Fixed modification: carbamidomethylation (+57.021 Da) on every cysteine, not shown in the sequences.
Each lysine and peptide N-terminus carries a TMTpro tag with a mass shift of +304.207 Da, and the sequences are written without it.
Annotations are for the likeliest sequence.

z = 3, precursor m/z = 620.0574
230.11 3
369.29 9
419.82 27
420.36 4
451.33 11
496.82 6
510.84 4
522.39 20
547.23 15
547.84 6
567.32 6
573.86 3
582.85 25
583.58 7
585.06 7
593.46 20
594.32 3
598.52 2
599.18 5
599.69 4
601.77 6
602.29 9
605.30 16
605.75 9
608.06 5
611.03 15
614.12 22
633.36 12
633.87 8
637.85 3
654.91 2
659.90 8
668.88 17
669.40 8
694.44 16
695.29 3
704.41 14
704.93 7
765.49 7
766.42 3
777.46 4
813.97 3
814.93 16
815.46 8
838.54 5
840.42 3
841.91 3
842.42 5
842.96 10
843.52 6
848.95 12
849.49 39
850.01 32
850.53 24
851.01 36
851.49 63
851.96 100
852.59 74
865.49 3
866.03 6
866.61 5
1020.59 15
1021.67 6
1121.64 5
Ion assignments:
b1²⁺	369.29
b2²⁺	419.82
y1	451.33
b4²⁺	496.82
y8²⁺	510.84
y2	522.39
b5²⁺	547.23
b6²⁺	582.85
y3	593.46
y3+i	594.32
precursor-H2O³⁺	614.12
b7²⁺	633.36
b8²⁺	668.88
y4	694.44
y4+i	695.29
b9²⁺	704.41
y5	765.49
y5+i	766.42
b2	838.54
y6-NH3	849.49
y6	866.61
y8	1020.59
y8+i	1021.67
y9	1121.64
Best match: KTPGTATAAK
Est. probability: 99%
Backbone bonds with an ion: 8 of 9; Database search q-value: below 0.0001; Taxon: Streptomyces formicae; Observed mass: 1857.150 Da

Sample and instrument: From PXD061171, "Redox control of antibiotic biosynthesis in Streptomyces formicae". Source organism: Streptomyces formicae. The sample was digested using trypsin. Setup: Orbitrap Eclipse, CID. Low-resolution MS/MS; allow 0.5 m/z on fragment masses.